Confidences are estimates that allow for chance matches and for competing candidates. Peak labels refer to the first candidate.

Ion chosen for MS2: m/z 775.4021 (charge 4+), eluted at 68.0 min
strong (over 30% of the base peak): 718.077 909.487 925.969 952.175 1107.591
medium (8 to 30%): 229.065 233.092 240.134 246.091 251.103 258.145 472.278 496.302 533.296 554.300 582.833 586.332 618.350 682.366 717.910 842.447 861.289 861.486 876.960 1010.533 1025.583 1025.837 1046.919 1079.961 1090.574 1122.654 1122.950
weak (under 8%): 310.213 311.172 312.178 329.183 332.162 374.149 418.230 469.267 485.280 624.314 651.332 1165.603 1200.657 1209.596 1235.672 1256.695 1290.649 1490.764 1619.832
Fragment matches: {"229.065": "b2-NH3", "240.134": "EK-H2O internal", "246.091": "b2", "258.145": "EK internal", "311.172": "QSL-H2O internal", "312.178": "y2", "329.183": "QSL internal", "374.149": "b3", "496.302": "y4", "554.300": "y10++", "618.350": "y11++", "624.314": "b10++", "682.366": "y6", "842.447": "y22+++", "876.960": "y16++", "909.487": "y8", "1010.533": "y9", "1090.574": "y10-NH3", "1107.591": "y10", "1235.672": "y11"}
Top candidate: MNQSLQLFREVCLATEKPTINGEAIHR
Confidence in the match: 0.90
PTMs: none | Molecular formula: C133H220N40O41S2 | Calculated mass: 3097.5801 Da | Matched intensity: 48% | Bonds covered: 12 of 26 | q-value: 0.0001 | Precursor neutral mass: 3097.579 Da | Stretches of unproven order: M1-N2, S4-L5, Q6-E10, C12-E16, I20-N21, G22-E23, A24-I25, H26-R27

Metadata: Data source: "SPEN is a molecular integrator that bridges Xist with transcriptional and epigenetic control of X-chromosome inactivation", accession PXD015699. Material from Mus musculus was analysed. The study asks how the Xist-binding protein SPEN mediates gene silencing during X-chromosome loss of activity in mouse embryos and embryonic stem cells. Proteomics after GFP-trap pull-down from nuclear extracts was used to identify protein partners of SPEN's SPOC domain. The sample: material: nuclear extract; extract: GFP-trap immunoprecipitate. The digestion used trypsin. Precursors were fragmented using HCD; instrument: Q Exactive HF-X.